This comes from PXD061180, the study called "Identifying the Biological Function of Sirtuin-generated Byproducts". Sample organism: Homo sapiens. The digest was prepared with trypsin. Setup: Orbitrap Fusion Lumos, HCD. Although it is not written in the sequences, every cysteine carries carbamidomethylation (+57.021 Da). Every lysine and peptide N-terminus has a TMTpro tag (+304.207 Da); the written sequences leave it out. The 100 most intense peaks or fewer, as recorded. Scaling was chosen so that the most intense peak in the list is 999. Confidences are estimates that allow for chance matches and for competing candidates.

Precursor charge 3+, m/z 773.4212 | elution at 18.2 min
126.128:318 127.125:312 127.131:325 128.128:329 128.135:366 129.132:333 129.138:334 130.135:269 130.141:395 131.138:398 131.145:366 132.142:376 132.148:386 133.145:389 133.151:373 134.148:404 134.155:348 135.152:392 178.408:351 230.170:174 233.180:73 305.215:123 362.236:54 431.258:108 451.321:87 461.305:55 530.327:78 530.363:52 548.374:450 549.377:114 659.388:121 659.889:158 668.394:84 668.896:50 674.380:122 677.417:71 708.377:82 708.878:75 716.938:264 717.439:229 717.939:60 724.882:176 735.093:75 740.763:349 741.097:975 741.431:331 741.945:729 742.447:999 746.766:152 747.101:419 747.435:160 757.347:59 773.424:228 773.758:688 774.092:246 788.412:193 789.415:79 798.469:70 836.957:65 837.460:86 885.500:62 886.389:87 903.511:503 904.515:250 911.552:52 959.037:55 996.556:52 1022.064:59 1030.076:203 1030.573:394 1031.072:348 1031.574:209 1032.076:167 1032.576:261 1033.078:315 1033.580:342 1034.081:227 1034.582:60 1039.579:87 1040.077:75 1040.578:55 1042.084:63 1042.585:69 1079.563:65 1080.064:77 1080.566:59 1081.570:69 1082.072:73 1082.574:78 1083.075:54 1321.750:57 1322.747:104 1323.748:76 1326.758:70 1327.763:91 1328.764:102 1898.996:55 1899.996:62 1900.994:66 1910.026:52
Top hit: GS[Phospho]VEEPKPEEPK 0.98
Molecular formula: C81[13C]21H168N17[15N]6O34P
Monoisotopic mass: 2317.2388 Da
Precursor error: +1.3 ppm
Cleavages seen: 7 of 11
Organism: Homo sapiens
Observed mass: 2317.242 Da
Residues the ladder does not order: S2-E4, P6-K7, P8-E9
Marked peaks:
tag reporter	126.13
tag reporter	127.13
tag reporter	127.13
tag reporter	128.13
tag reporter	128.14
tag reporter	129.13
tag reporter	129.14
tag reporter	130.14
tag reporter	130.14
tag reporter	131.14
tag reporter	131.15
tag reporter	132.14
tag reporter	132.15
tag reporter	133.15
tag reporter	133.15
tag reporter	134.15
tag reporter	134.16
tag reporter	135.15
intact tag	305.22
b1	362.24
b2-H3PO4	431.26
y1	451.32
b3-H3PO4	530.33
y2-H2O	530.36
y2	548.37
y2 M+1	549.38
b7-H3PO4(2+)	659.39
b7-H3PO4(2+) M+1	659.89
y3	677.42
b7(2+)	708.38
b7(2+) M+1	708.88
y7(2+)	716.94
y7(2+) M+1	717.44
y7(2+) M+2	717.94
precursor-H3PO4(3+)	740.76
b4	757.35
precursor(3+)	773.42
b5-H3PO4	788.41
b5-H3PO4 M+1	789.42
b10-H3PO4(2+)	836.96
y9-NH3(2+)	837.46
y5-H2O	885.50
b5	886.39
y5	903.51
y5 M+1	904.52